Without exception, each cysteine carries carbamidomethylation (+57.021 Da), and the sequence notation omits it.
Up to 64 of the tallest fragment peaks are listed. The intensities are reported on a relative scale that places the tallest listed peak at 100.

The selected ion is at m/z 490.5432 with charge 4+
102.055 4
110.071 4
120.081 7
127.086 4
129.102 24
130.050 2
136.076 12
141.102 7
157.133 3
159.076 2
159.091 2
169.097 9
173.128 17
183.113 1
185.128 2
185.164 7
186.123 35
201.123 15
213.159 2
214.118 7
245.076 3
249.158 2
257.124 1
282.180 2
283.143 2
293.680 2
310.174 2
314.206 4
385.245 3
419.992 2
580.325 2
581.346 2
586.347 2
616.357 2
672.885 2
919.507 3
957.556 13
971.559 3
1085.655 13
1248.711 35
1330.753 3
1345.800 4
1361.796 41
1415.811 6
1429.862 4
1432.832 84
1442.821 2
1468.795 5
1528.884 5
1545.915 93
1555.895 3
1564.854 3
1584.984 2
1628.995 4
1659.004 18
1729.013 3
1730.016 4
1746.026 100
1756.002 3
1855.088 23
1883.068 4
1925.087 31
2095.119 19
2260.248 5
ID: NVSLLALYKGKKERPRS (prob. 0.99)
Molecular formula: C87H151N27O24
Calculated mass: 1958.1425 Da
Precursor error: +0.6 ppm
Matched intensity: 71%
Taxon: Mus musculus
Precursor neutral mass: 1958.144 Da
Annotation: immonium E 102.055; immonium Y 136.076; int LA-CO 157.133; int SL-CO 173.128; int SL-H2O 183.113; int LA 185.128; a2 186.123; int SL 201.123; b2 214.118; int SLL 314.206; int SLLA 385.245; y11-NH3^2 672.885; y8 957.556; y9 1085.655; y10 1248.711; y11 1361.796; y12-NH3 1415.811; y12 1432.832; y13-NH3 1528.884; y13 1545.915; y14 1659.004; y15-NH3 1729.013; y15-NH3+i 1730.016; y15 1746.026

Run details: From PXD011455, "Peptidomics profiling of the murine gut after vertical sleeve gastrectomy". Material from Mus musculus was analysed. Sample details: extract: 80% acetonitrile supernatant, HLB solid phase extraction, reduced and alkylated peptides. The peptides went into the measurement without being digested by a protease. Spectra were acquired on Q Exactive.